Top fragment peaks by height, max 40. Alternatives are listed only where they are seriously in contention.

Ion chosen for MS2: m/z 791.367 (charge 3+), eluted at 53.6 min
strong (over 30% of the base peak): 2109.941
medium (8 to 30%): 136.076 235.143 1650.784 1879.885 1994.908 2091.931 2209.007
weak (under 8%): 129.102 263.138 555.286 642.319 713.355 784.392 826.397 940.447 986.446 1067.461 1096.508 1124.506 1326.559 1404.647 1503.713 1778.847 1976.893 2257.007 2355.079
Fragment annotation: 555.286: y5 | 642.319: y6 +S | 713.355: y7 +A | 784.392: y8 +A | 986.446: y10 +SD | 1404.647: y13 +RFD | 1503.713: y14 +V | 1650.784: y15 +F | 1778.847: y16 +Q | 1879.885: y17 +T | 940.447: y17++ | 1994.908: y18 +D | 2109.941: y19 +D | 2209.007: y20 +V | 263.138: b2 +YV | 2257.007: b20 | 1976.893: y18-H2O | 2091.931: y19-H2O | 235.143: a2 | 136.076: Imm-Y
Assignment: YVDDTQFVRFDSDAASPRGEP
Reliability: confident
Next best: nothing close
Modifications: none
Chemical formula: C103H150N28O37
Intensity explained: 96%
Bond coverage: 14 of 20
Source protein: HLA class I histocompatibility antigen, C alpha chain (HLA-C, P10321)
Location: 51-71
Neutral mass: 2371.079 Da

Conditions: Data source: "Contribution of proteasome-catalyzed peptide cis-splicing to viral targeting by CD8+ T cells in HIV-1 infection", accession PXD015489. In terms of species, the sample is from Homo sapiens. Cells lysed, HLA-I complexes immunoprecipitated with W6/32, peptides acid-eluted, RP-HPLC fractionated (odd/even pools without beta2-microglobulin), label-free LC-MS/MS on Orbitrap Fusion Lumos with de novo sequencing. These are peptides measured without any protease digest. What were the spectra measured on? Orbitrap Fusion Lumos.